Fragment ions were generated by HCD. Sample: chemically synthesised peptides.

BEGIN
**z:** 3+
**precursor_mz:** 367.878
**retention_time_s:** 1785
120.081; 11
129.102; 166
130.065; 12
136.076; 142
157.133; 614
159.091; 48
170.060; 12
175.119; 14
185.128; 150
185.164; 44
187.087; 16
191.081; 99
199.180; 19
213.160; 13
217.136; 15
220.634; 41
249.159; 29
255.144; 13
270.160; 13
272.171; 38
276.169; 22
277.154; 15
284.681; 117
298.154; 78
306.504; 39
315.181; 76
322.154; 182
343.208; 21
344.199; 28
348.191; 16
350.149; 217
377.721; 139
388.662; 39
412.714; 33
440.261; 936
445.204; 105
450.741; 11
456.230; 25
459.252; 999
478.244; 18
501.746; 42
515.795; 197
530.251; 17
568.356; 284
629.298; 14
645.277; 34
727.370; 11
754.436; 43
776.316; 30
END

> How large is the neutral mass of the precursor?
A neutral mass of 1100.612 Da follows from (m/z − 1.00728) × 3.

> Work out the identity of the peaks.
y1 175.119, y2 272.171, y3 343.208, y4 440.261, y4++ 220.634, y5 568.356, y5++ 284.681, y6 754.436, y6++ 377.721, y7++ 459.252, y7+++ 306.504, y8++ 515.795, y8+++ 344.199, b2 185.128, b3 348.191, y2-NH3 255.144, y5-NH3++ 276.169, y7-NH3++ 450.741, a2 157.133, internal-LY-CO 249.159, internal-LY 277.154, internal-WK 315.181, internal-YW-CO 322.154, internal-YW 350.149, internal-YWK 478.244, imm(Y) 136.076, imm(W) 159.091

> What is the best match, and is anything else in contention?
#1 ALYWKPAPR 0.99